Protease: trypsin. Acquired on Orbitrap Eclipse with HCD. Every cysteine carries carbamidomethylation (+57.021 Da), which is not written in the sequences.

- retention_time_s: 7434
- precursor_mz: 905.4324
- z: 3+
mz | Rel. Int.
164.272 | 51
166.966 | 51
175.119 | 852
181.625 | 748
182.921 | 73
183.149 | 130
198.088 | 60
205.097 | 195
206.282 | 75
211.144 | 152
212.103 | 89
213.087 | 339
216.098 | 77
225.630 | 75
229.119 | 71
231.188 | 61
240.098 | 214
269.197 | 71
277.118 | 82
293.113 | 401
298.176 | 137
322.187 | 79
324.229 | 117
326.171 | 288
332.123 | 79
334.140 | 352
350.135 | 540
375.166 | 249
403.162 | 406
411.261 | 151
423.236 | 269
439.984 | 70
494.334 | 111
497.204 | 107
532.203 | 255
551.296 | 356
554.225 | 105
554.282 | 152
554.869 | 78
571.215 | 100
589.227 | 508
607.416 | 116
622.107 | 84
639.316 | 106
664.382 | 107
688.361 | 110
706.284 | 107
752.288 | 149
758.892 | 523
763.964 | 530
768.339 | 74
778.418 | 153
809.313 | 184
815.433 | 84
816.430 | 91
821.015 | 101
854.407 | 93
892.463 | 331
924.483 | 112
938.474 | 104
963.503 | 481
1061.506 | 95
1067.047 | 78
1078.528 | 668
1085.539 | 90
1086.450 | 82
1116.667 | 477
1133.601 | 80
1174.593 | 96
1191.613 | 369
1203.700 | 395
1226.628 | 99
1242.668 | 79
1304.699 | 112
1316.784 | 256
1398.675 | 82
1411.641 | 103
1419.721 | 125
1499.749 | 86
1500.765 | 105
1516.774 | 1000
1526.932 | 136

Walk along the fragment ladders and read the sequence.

The neutral mass is 2713.275 Da for the 3+ precursor at m/z 905.4324.

y series, reading in from the C-terminus, initial value water plus a proton (19.018):
y1 175.119: +156.101 = R
y2 322.187: +147.068 = F
y3 423.236: +101.049 = T
y4 551.296: +128.060 = Q
y5 664.382: +113.086 = L/I
y6 778.418: +114.036 = N
y7 892.463: +114.045 = N
y8 963.503: +71.040 = A
y9 1078.528: +115.025 = D
y10 1191.613: +113.085 = L/I
y11 1304.699: +113.086 = L/I
y12 1419.721: +115.022 = D
y13 1516.774: +97.053 = P
Step from the final y ion to the whole peptide (MH+): 1197.51 = a gap, left open

b ladder (N-terminus first), start = proton (1.007):
b? 240.098: +239.091 = a gap, left open
b? 403.162: +163.064 = Y
b? 532.203: +129.041 = E
b? 589.227: +57.024 = G
b? 752.288: +163.061 = Y
b? 809.313: +57.025 = G

Across the two ladders, b 809.313 to the complement of y 1516.774: 389.20 = a gap, left open

Sequence with mass gaps: [239.091]YEGYG[389.20]PDLLDANNLQTFR. Leu and Ile weigh the same, so both are written L.

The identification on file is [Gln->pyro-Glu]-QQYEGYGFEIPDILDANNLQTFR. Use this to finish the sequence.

239.091 Da is [Gln->pyro-Glu]-QQ, whose residues add up to 239.091.
389.20 Da is FEI, whose residues add up to 389.195.
Total: 2713.266 Da calculated, 2713.275 Da from the precursor.

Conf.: secure, 99%
Fragment assignments:
175.12 → y1
183.15 → int. IP-CO
205.10 → int. GF
211.14 → int. IP
212.10 → a2
213.09 → int. PD
229.12 → int. DI
240.10 → b2
277.12 → int. FE
293.11 → int. YE
322.19 → y2
326.17 → int. IPD
332.12 → int. YEG-H2O
334.14 → int. GFE
350.14 → int. YEG
375.17 → a3
403.16 → b3
423.24 → y3
497.20 → int. YGFE
532.20 → b4
551.30 → y4
554.28 → int. PDILD
571.22 → b5-H2O
589.23 → b5
664.38 → y5
752.29 → b6
758.89 → y13²⁺
778.42 → y6
809.31 → b7
815.43 → y14²⁺
892.46 → y7
963.50 → y8
1061.51 → y9-NH3
1078.53 → y9
1174.59 → y10-NH3
1191.61 → y10
1304.70 → y11
1419.72 → y12
1499.75 → y13-NH3
1500.77 → y13-NH3 isotope
1516.77 → y13
Likely co-fragmented peptide: LGLPLLSPEFLLTGVLK, 2+, precursor 905.56. Ions: b5 494.33, b6 607.42, y10 1116.67, y11 1203.70, y12 1316.78